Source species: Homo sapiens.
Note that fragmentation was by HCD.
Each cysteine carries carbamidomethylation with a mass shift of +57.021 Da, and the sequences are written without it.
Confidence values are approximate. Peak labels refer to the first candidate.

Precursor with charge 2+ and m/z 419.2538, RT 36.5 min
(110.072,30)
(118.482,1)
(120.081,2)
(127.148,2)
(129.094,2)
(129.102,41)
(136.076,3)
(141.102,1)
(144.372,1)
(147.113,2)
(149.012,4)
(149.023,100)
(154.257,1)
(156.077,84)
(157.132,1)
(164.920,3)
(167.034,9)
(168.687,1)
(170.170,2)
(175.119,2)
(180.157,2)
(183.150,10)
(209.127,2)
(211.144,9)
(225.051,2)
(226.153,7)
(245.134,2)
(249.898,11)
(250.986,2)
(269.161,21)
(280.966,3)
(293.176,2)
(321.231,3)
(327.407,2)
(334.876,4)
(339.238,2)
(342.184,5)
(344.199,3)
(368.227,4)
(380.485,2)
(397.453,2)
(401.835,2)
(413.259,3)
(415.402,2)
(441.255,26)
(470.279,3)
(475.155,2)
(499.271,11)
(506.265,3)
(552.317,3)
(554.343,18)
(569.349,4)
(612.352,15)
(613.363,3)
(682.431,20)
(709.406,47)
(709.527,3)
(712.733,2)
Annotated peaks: 156.077: y1 +H | 269.161: y2 +I | 368.227: y3 +V | 499.271: y4 +M | 612.352: y5 +L | 709.406: y6 +P | 226.153: b2 +KP | 339.238: b3 +L | 470.279: b4 +M | 569.349: b5 +V | 682.431: b6 +I | 209.127: b2-NH3 | 321.231: b3-H2O | 552.317: b5-NH3 | 183.150: internal-PL-CO | 211.144: internal-PL | 342.184: internal-PLM | 344.199: internal-LMV | 441.255: internal-PLMV | 110.072: imm. H
Assignment: KPLMVIH
Estimated probability: 99%
Mods: none; Calculated mass: 836.4942 Da; Error: -1.4 ppm; Share of listed intensity explained: 55%; Cleavages seen: 6 of 6; Protein match: Anterior gradient protein 3 (AGR3, Q8TD06); Residues the ladder does not order: none